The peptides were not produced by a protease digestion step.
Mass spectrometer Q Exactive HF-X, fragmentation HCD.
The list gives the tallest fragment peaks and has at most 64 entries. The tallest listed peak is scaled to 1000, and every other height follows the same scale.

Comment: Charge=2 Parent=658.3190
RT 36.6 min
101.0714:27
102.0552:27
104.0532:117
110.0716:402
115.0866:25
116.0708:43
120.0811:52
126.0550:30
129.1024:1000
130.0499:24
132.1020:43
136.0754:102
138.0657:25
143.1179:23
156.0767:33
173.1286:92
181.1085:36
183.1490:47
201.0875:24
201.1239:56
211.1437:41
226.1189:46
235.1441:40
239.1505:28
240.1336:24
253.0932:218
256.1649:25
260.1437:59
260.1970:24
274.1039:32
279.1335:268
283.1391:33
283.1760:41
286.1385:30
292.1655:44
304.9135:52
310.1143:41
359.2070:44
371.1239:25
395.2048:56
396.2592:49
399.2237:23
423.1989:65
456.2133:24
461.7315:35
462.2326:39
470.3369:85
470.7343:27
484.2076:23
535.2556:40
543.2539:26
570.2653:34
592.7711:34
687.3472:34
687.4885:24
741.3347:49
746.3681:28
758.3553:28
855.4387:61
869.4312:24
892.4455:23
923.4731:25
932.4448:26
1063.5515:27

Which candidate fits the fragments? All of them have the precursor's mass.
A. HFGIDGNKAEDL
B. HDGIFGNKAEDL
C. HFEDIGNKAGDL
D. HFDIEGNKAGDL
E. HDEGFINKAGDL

Best fit: B
Number of matched b and y ions: 8 for A, 12 for B, 3 for C, 3 for D and 5 for E.

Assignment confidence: high
What each peak is:
| m/z | ion |
|---|---|
| 102.0552 | imm(E) |
| 110.0716 | imm(H) |
| 120.0811 | imm(F) |
| 132.1020 | y(1) |
| 253.0932 | b(2) |
| 286.1385 | int. DGI |
| 310.1143 | b(3) |
| 395.2048 | a(4) |
| 423.1989 | b(4) |
| 461.7315 | b(9)-18^2 |
| 462.2326 | b(9)-18^2 iso1 |
| 470.7343 | b(9)^2 |
| 535.2556 | b(10)^2 |
| 570.2653 | b(5) |
| 592.7711 | b(11)^2 |
| 741.3347 | b(7) |
| 746.3681 | y(7) |
| 869.4312 | b(8) |
| 1063.5515 | y(10) |